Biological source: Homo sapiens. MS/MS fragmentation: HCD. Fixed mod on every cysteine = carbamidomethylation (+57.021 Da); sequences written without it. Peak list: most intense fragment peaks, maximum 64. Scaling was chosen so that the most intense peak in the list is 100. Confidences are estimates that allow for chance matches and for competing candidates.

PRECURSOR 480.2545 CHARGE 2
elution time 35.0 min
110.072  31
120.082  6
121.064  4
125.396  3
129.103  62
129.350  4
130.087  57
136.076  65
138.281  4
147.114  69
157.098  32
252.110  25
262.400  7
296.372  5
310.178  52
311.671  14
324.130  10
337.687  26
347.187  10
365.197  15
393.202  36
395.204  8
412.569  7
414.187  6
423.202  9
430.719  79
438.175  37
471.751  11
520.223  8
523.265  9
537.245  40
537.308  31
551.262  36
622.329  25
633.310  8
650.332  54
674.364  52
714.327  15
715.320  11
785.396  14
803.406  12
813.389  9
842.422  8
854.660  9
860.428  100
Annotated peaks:
147.11: y1
310.18: y2
537.31: y4
674.36: y5
337.69: y5++
803.41: y6
860.43: y7
430.72: y7++
157.10: b2
423.20: b4
537.25: b5
650.33: b6
813.39: b7
130.09: y1-NH3
785.40: y6-H2O
393.20: y6-H2O++
842.42: y7-H2O
520.22: b5-NH3
633.31: b6-NH3
129.10: a2
395.20: a4
252.11: internal HN
324.13: internal GEH
365.20: internal HNI
438.18: internal GEHN
110.07: immonium H
136.08: immonium Y
Peptide call: VGEHNIYK
Confidence in the match: very high
Modifications: none
Formula: C43H66N12O13
Matched intensity: 84%
Bond coverage: 7 of 7
Protein's organism: Homo sapiens
Measured neutral mass: 958.494 Da
Residues whose order the peaks leave open: none